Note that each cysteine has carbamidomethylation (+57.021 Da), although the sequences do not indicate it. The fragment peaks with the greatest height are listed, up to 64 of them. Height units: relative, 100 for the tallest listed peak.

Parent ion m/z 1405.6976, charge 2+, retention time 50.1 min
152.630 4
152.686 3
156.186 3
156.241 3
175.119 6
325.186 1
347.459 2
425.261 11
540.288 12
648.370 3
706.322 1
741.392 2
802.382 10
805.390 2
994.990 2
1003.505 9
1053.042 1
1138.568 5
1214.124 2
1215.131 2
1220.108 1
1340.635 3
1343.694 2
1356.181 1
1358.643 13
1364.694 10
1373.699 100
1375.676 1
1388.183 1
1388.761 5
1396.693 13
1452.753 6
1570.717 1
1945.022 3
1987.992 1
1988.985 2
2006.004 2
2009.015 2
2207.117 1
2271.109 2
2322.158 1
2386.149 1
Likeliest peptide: SFM(ox)PNLVPPKIPDGERVDFDDIHR
Confidence in the match: high, 90%
Mass error: -1.8 ppm; Bonds covered: 9 of 23; Protein: Troponin T, cardiac muscle (TNNT2, P45379)
Annotated peaks: 175.119: y1; 325.186: internal PNL; 425.261: y3; 540.288: y4; 648.370: internal PPKIPD; 706.322: b6; 741.392: b7-CH4SO; 802.382: y6; 805.390: b7; 994.990: y17-NH3++; 1003.505: y17++; 1053.042: y18++; 1215.131: y21++; 1340.635: y11-H2O; 1358.643: y11; 1373.699: prec-CH4SO++; 1388.761: b13-CH4SO; 1396.693: prec-H2O++; 1452.753: b13; 1570.717: y13; 1945.022: b18-CH4SO; 1987.992: y17-H2O; 1988.985: y17-NH3; 2006.004: y17; 2009.015: b18; 2207.117: b20-CH4SO; 2271.109: b20; 2386.149: b21

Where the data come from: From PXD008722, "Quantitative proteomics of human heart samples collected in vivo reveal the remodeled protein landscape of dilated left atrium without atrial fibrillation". The origin of the sample is Homo sapiens. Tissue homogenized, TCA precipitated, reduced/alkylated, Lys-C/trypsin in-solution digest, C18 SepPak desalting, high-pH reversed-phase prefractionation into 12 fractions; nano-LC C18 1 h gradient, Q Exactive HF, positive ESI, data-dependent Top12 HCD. Sample details: material: right atrium biopsy; clinical group: mitral valve regurgitation; fraction: 1. The protease used was trypsin. Note that fragmentation was by HCD.